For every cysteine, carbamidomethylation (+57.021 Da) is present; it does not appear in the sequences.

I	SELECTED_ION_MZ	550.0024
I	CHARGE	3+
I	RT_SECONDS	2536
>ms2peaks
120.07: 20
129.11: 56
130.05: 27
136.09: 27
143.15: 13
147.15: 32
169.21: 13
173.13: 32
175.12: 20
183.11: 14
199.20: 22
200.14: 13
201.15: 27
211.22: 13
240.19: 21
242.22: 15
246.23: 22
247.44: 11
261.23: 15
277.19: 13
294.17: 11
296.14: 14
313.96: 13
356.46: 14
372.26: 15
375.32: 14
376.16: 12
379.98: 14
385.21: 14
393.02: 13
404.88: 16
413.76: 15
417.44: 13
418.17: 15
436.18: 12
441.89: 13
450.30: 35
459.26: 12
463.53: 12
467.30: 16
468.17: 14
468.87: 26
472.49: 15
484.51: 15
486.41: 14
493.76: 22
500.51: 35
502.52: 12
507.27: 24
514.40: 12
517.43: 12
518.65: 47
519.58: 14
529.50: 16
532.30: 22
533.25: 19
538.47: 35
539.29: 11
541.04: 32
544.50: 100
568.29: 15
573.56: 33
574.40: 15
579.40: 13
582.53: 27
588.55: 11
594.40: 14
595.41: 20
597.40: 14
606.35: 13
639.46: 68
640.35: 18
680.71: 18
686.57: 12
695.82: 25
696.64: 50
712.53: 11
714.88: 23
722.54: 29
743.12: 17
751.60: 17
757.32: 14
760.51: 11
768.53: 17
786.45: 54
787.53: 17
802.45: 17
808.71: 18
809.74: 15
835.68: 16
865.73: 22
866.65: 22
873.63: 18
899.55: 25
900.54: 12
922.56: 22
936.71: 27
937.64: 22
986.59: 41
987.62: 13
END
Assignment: EKNLQVAGPVRLPVK (confidence 98%)
Modified residues: none; Formula: C74H130N22O20; Precursor error: +1.3 ppm; Measured neutral mass: 1646.985 Da; Stretches of unproven order: E1-N3, Q5-V6, A7-G8, P9-P13
Labelled peaks:
- y1-H2O, 129.11
- y10²⁺ or b10²⁺, 518.65
- y1, 147.15
- y11²⁺, 582.53
- y9, 936.71
- y9²⁺, 468.87
- y2, 246.23
- y5-NH3 or b5-H2O, 595.41
- b4-H2O, 467.30
- y7²⁺, 404.88
- b3, 372.26
- b6, 712.53

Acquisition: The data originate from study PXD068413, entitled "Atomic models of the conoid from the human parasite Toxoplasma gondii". Taxon: Toxoplasma gondii. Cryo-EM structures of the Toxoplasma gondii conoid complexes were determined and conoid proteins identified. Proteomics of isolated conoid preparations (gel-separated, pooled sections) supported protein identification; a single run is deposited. Peptides were produced with trypsin as the protease. Data acquired on Orbitrap Eclipse. Expect fragment mass errors of up to 0.5 m/z.